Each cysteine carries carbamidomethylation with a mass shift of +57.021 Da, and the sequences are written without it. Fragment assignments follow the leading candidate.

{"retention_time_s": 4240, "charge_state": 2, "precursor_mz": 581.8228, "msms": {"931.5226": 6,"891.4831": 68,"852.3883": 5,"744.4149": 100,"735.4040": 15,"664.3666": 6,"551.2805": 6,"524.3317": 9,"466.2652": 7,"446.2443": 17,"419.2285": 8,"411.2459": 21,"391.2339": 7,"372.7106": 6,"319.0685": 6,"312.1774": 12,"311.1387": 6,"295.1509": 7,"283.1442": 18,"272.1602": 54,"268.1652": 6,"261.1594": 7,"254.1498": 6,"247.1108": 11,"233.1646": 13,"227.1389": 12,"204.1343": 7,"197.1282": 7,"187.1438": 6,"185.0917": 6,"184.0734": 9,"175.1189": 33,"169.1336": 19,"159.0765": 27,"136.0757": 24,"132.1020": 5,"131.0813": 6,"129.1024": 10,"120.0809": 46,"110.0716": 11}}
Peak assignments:
mz,ion
110.0716,imm H
120.0809,imm F
131.0813,a2
136.0757,imm Y
159.0765,b2
175.1189,y1
233.1646,LF-CO internal
254.1498,b3-H2O
261.1594,LF internal
272.1602,b3
283.1442,FY-CO internal
295.1509,y2-NH3
311.1387,FY internal
312.1774,y2
372.7106,y6²⁺
391.2339,a4
411.2459,y3
419.2285,b4
446.2443,y7²⁺
524.3317,y4
744.4149,y6
891.4831,y7
Sequence: TGLFYGIVHR - confident, 99%
Modified residues: none
Explained intensity: 77%
Bonds covered: 7 of 9
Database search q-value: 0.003
Neutral mass: 1161.631 Da
Termini: one end was not made by the enzyme

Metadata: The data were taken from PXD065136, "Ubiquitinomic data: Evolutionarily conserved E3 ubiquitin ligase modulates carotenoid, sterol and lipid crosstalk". The sample was prepared from Phaffia rhodozyma. Sample details: strain: CBS 6938; material: cells; time: 12 h culture; extract: K-ε-GG ubiquitin remnant peptide enrichment. Proteolysis: trypsin. The spectra come from Q Exactive HF-X, and fragmentation was by HCD.